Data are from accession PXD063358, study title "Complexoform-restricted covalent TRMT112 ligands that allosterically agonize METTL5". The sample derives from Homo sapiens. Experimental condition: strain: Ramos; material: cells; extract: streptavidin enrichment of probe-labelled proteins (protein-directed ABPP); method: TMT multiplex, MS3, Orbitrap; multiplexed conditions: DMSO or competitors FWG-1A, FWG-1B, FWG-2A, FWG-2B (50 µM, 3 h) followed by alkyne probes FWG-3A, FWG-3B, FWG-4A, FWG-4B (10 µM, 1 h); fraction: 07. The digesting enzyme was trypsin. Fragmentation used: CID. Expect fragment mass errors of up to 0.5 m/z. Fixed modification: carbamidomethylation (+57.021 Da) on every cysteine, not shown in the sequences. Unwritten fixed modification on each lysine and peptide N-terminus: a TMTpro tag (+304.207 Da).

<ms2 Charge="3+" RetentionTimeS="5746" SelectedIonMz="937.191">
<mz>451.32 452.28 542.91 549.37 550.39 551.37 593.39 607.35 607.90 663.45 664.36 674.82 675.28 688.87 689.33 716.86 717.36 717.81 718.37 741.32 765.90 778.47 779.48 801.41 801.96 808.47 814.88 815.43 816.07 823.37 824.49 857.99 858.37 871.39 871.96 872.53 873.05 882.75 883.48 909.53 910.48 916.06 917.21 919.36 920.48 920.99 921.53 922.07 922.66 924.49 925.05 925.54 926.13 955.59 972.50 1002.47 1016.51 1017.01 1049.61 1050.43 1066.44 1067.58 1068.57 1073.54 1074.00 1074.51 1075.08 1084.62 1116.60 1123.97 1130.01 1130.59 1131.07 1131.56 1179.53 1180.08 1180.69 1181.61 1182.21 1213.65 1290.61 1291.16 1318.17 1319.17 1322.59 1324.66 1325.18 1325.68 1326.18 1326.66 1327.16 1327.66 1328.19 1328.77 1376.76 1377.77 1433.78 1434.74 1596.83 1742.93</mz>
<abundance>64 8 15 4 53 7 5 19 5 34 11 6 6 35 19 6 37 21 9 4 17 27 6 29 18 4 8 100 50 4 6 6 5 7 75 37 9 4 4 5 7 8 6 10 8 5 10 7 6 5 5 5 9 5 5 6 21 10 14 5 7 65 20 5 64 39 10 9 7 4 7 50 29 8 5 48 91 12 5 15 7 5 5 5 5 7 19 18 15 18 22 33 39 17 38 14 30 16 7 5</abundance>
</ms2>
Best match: AKFEEYGPVIECDIVK, probability 99%
Modified residues: only the fixed ones
Calculated monoisotopic mass: 2808.5553 Da
Explained intensity: 57%
Measured neutral mass: 2808.551 Da
Fragment ions: 451.32 y(1), 452.28 y(1) isotope, 542.91 b(4)++, 550.39 y(2), 551.37 y(2) isotope, 607.35 b(5)++, 663.45 y(3), 664.36 y(3) isotope, 688.87 y(9)++ or b(6)++, 717.36 y(10)++ or b(7)++, 765.90 b(8)++, 778.47 y(4), 779.48 y(4) isotope, 808.47 b(2), 815.43 b(9)++, 871.96 b(10)++, 921.53 y(5)-NH3, 955.59 b(3), 1016.51 b(12)++, 1049.61 y(6)-H2O, 1050.43 y(6)-H2O isotope, 1067.58 y(6), 1068.57 y(6) isotope, 1074.00 b(13)++, 1084.62 b(4), 1130.59 b(14)++, 1180.08 b(15)++, 1180.69 y(7), 1181.61 y(7) isotope, 1213.65 b(5), 1376.76 y(9) or b(6), 1433.78 y(10) or b(7), 1596.83 y(11), 1742.93 b(10)